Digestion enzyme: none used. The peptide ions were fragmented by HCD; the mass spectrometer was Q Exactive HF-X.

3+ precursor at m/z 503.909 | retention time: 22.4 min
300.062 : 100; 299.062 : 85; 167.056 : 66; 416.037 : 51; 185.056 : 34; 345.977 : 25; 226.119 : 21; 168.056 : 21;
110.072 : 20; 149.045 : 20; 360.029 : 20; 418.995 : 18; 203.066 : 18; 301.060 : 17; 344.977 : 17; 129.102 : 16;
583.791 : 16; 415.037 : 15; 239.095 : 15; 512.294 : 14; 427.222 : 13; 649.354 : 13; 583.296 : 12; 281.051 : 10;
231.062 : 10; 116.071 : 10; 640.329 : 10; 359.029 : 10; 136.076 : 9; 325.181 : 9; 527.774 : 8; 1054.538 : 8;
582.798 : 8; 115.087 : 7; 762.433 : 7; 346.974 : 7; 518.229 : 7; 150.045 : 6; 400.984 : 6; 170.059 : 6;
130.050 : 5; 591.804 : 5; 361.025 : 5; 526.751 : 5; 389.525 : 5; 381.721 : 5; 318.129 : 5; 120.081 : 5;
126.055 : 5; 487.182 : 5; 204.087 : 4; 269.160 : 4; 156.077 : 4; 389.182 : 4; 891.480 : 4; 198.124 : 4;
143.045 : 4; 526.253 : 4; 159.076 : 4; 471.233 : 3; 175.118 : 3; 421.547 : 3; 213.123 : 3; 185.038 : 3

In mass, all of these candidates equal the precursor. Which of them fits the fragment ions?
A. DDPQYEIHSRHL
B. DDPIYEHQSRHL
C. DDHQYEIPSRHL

Select A (DDPQYEIHSRHL). Count the b and y ions that match: 12 for A, 5 for B and 4 for C.

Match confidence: very high, 99%
Peak assignments: {"110.072": "Imm-H", "136.076": "Imm-Y", "203.066": "a2", "231.062": "b2", "269.160": "y2", "325.181": "y5 2+", "381.721": "y6 2+", "427.222": "y10 3+", "512.294": "y4", "527.774": "y8 2+", "582.798": "y9-H2O 2+", "583.296": "y9-NH3 2+", "591.804": "y9 2+", "640.329": "y10 2+", "649.354": "y5", "762.433": "y6", "891.480": "y7", "1054.538": "y8"}